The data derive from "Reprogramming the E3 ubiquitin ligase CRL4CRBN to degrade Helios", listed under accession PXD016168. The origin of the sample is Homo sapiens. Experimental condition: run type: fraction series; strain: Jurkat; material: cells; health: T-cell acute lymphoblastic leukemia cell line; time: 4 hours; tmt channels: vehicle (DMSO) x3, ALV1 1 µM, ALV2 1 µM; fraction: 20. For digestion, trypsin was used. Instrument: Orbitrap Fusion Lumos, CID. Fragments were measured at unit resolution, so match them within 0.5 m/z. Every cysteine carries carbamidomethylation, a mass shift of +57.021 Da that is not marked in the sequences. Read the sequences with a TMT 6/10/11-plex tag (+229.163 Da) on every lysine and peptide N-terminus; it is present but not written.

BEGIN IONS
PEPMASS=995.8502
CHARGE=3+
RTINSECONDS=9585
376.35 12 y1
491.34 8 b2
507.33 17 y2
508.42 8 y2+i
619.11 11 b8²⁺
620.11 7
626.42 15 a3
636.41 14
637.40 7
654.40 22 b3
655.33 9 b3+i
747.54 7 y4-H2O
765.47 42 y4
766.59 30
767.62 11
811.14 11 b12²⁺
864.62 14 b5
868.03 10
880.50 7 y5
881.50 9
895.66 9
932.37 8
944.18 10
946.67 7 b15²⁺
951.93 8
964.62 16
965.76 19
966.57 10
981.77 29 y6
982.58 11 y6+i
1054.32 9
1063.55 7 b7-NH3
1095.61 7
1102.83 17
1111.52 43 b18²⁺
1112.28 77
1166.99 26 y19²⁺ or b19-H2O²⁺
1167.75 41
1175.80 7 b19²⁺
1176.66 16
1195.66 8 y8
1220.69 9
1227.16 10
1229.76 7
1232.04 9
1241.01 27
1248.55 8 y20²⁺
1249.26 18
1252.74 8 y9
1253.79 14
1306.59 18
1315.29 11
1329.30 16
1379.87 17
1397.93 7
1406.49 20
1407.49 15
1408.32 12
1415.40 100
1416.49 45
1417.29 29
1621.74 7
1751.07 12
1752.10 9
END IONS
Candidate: TCYPLESRPSLSLGTITDEEMK
Assignment confidence: 0.99
Modified residues: only the fixed ones
Calculated monoisotopic mass: 2984.5241 Da
Mass error: +1.6 ppm
Matched intensity: 31%
Cleavages seen: 14 of 21
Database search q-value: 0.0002
From protein: Nuclear mitotic apparatus protein 1 (NUMA1, Q14980)
Taxon: Homo sapiens
Neutral mass: 2984.529 Da
Order taken from the database: T1-C2, P4-L5, E6-R8, P9-S12